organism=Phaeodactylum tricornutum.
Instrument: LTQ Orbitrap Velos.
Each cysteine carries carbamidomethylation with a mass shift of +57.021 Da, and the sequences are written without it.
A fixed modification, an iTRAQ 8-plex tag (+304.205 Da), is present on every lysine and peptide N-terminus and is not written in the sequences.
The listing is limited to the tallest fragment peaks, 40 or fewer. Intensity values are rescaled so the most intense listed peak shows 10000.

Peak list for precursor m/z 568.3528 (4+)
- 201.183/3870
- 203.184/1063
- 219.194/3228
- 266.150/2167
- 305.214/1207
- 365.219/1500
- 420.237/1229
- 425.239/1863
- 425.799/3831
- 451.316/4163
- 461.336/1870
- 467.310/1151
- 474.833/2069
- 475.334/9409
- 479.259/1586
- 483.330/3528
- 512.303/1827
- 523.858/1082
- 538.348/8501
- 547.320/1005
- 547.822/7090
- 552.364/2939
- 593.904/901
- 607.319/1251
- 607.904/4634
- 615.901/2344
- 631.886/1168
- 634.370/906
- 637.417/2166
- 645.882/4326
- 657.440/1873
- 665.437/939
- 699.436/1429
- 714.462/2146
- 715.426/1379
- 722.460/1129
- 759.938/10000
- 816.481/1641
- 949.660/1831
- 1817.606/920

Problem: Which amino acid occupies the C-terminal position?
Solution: K = lysine.

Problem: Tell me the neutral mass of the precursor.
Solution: First m/z − 1.00728, then × 4: 2269.382 Da.

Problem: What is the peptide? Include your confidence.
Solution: {"LKVPP[+15.9949]AVNQFTK": 0.90, "LKVP[+15.9949]PAVNQFTK": 0.05}
The site of the modification is ambiguous.

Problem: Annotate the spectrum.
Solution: 305.214 is cleaved tag | 425.799 is b2++ | 451.316 is y1 | 475.334 is b3++ | 523.858 is b4++ | 547.320 is y7-H2O++ | 552.364 is y2 | 615.901 is b6++ | 665.437 is b7++ | 699.436 is y3 | 722.460 is b8++ | 949.660 is b3